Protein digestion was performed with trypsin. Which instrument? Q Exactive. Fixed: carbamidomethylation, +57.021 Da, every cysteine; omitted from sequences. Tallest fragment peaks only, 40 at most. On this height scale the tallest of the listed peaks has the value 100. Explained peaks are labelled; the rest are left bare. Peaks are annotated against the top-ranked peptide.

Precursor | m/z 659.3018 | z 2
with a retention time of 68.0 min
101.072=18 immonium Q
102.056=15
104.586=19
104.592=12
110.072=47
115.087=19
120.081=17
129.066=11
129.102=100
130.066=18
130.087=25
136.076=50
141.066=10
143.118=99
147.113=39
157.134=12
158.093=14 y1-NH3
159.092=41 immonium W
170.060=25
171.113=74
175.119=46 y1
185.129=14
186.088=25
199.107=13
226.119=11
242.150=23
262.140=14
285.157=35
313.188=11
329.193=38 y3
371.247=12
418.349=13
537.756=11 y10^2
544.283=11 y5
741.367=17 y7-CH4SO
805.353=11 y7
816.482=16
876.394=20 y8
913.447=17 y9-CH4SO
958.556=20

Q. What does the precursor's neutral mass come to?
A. 1316.589 Da. Working: subtract the proton mass 1.00728 from the m/z, then multiply by 2.

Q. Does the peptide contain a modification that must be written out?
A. Yes. Modification entry: oxidation on M6.

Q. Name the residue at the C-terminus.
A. Arginine, i.e. R.

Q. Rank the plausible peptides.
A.
1. WGPTAM[Oxidation]NSQPGR	99%

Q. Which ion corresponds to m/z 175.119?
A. The annotation at m/z 175.119 is y1, which stands for the last residue (R), charge 1+.

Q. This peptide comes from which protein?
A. Putative NADH dehydrogenase/NAD(P)H nitroreductase L490_3086 (L490_3086, A0ABR4R9F4), residues 76 to 87.

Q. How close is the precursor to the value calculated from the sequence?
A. The expected m/z is 659.3039, making the error -3.1 ppm.

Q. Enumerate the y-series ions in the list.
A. y1, y3, y5, y7, y8 and y10.